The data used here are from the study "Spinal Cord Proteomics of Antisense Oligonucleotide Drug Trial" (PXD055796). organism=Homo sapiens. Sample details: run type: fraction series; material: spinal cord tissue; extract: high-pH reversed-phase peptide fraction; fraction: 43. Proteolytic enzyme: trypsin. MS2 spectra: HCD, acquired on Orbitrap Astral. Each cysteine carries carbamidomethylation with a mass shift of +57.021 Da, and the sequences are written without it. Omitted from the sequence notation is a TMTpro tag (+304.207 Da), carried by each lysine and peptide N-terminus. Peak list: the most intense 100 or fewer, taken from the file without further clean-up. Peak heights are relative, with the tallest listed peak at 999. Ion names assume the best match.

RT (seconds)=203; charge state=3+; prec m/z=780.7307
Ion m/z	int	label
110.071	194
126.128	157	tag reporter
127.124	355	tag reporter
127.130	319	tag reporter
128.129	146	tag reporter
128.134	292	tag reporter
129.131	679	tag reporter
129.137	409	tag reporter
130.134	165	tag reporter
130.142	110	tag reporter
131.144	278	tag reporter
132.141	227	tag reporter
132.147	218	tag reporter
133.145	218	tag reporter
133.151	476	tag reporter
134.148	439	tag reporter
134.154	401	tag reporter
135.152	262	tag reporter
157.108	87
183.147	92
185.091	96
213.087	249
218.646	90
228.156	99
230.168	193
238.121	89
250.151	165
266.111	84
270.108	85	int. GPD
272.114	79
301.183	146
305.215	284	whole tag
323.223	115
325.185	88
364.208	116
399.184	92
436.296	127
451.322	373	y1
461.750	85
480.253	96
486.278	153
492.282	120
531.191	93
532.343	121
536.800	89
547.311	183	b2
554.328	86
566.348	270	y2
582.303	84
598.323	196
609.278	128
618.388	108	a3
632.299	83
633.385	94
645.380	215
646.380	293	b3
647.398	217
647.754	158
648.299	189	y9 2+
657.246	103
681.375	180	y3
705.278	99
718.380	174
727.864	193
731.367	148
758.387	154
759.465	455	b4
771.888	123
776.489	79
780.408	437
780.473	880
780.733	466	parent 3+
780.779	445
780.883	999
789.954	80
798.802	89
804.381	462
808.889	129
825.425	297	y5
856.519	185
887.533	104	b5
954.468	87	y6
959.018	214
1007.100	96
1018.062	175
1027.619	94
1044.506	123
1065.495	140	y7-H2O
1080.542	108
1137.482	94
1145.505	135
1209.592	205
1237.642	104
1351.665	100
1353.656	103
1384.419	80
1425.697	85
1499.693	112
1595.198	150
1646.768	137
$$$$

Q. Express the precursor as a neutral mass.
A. By the relation M = (m/z − 1.00728) × 3, M is 2339.170 Da.

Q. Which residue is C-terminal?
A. Lysine [K].

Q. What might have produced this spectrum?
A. NQVIQTGPDEEGSDDK - very high

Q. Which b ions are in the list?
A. b2, b3, b4 and b5.

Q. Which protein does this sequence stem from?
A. Importin-7 (IPO7, O95373), residues 589 to 604.

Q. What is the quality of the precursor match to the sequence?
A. The error is -1.5 ppm, given a calculated m/z of 780.7319.

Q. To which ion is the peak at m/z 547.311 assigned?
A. The ion at m/z 547.311 is b2, corresponding to the first 2 residues (NQ), charge 1+.